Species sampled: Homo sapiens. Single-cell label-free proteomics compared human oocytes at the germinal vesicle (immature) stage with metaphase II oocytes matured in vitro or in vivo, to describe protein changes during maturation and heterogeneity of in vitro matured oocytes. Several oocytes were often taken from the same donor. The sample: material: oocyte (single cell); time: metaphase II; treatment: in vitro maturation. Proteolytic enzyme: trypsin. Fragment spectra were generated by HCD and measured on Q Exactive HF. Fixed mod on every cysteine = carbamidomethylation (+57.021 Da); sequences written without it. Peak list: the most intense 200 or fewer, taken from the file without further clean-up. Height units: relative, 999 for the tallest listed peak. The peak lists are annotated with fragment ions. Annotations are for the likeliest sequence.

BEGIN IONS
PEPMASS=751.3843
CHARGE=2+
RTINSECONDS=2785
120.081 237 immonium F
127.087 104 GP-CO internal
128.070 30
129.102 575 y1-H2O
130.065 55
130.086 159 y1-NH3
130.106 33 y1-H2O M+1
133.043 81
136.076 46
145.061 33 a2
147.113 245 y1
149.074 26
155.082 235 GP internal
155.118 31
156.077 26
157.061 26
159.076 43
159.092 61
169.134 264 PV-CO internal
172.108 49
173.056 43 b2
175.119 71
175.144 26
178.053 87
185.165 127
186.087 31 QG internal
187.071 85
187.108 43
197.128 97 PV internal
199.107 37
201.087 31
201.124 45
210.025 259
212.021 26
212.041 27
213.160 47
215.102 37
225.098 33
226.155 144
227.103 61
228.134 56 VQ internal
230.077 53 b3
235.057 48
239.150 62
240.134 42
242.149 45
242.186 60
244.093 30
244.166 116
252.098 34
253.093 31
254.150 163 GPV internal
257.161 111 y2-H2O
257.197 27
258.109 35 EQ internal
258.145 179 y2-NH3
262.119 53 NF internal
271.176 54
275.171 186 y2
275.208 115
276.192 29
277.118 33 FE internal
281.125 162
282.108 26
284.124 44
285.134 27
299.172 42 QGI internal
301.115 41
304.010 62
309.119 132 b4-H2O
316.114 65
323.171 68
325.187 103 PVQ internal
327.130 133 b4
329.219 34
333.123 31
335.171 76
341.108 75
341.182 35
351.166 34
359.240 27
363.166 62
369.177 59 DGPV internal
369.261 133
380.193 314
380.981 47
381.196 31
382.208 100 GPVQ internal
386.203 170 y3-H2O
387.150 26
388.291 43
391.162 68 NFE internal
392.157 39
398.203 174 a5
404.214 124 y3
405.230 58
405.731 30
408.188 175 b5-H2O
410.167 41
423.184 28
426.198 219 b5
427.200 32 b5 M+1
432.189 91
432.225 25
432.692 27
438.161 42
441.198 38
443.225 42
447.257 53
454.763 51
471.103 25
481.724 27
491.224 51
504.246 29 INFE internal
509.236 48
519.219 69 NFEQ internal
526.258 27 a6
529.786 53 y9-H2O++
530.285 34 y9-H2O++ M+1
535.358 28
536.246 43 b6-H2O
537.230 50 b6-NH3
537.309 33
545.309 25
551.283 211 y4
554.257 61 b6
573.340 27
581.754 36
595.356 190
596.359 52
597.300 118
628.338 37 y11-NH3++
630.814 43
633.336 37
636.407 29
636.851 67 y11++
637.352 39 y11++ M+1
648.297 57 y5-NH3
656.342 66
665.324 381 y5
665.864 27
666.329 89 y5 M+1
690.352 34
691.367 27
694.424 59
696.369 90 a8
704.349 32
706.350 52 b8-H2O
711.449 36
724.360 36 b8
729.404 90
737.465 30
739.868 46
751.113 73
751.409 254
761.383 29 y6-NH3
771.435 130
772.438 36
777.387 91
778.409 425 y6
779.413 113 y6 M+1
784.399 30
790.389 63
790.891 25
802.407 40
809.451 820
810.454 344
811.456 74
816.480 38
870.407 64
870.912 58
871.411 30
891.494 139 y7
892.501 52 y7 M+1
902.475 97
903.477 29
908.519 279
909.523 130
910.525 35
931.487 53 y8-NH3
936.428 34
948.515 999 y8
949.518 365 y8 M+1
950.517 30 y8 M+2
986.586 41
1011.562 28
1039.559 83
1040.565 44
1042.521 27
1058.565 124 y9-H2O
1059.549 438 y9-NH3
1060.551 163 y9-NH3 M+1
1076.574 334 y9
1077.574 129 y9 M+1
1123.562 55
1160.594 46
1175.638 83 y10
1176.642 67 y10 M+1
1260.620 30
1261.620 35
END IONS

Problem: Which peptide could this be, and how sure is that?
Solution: GDGPVQGIINFEQK (confidence 0.99)

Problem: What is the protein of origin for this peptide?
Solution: Superoxide dismutase [Cu-Zn] (SOD1, P00441), residues 11 to 24.

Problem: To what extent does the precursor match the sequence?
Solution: The error is -2.1 ppm, given a calculated m/z of 751.3859.